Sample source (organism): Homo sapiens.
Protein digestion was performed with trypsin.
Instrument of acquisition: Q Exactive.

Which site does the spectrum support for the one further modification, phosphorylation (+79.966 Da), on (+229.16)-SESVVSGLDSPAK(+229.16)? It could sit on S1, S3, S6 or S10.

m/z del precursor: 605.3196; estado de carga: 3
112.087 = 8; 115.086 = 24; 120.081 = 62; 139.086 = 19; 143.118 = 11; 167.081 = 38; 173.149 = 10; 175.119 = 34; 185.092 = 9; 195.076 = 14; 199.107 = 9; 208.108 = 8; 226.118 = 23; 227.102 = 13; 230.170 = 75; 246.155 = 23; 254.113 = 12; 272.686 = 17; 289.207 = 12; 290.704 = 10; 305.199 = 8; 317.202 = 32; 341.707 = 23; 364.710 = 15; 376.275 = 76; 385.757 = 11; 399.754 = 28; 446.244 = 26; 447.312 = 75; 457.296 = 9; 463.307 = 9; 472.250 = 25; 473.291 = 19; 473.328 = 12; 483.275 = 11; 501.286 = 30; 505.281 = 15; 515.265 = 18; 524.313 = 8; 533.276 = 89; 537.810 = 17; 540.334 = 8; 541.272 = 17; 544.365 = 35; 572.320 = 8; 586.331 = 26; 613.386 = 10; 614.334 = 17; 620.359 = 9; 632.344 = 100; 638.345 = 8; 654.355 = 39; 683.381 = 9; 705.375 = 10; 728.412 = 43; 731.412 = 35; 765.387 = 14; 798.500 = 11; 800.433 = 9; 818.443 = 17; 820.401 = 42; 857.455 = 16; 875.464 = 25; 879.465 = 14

The modification must be on S10, not on S6, to fit b6 at 818.443 and b7 at 875.464. Modification at S10 explains b3 at 533.276, b4 at 632.344 and b5 at 731.412; modification at S3 does not. With the modification on S10 there is a fit to b3 at 533.276, b4 at 632.344 and b5 at 731.412; with it on S1 there is not. S10 bears the modification, and the peptide is (+229.16)-SESVVSGLDS(+79.97)PAK(+229.16).

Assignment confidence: 0.99
Fragment assignments: y1 +K(+229.16) = 376.275, y2 +A = 447.312, y3 +P = 544.365, y3(2+) = 272.686, b1 +(+229.16)-S = 317.202, b2 +E = 446.244, b3 +S = 533.276, b4 +V = 632.344, b5 +V = 731.412, b6 +S = 818.443, b7 +G = 875.464, y4-H3PO4 = 613.386, y5-H3PO4 = 728.412, y5-H3PO4(2+) = 364.710, b3-H2O = 515.265, b4-H2O = 614.334, b6-H2O = 800.433, b7-H2O = 857.455, a1 = 289.207, a3 = 505.281, intact tag = 230.170